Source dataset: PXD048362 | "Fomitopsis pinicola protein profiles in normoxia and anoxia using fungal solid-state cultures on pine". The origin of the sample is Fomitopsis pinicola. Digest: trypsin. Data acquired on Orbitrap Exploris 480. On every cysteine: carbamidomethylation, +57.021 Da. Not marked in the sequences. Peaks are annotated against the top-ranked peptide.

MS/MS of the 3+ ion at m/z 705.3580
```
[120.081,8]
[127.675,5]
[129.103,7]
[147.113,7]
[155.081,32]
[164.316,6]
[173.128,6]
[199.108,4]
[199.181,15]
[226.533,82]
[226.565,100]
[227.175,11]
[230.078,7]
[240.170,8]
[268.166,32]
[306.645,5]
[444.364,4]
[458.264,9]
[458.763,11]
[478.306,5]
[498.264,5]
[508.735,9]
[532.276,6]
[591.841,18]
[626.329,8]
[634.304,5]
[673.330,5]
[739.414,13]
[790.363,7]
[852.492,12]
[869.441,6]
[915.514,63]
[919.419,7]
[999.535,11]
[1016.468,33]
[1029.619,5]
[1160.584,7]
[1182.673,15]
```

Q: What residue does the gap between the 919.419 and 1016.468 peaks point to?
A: Gap of 97.049 observed, consistent with residue mass 97.053 for proline (P).

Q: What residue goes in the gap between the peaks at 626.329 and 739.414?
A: The spacing comes out at 113.085. That corresponds to leucine or isoleucine (L/I), residue mass 113.084.

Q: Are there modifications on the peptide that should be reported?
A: Yes, namely oxidation on M8.

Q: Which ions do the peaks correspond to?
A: 532.276 [y5]; 790.363 [y7]; 919.419 [y8]; 1016.468 [y9]; 508.735 [y9++]; 227.175 [b2]; 626.329 [b5]; 739.414 [b6]; 852.492 [b7]; 999.535 [b8]; 199.181 [a2]; 120.081 [imm. F]

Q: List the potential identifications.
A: LLHFDIIM[Oxidation]VPEEESQAAR, 0.99

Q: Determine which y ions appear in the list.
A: y5, y7, y8 and y9.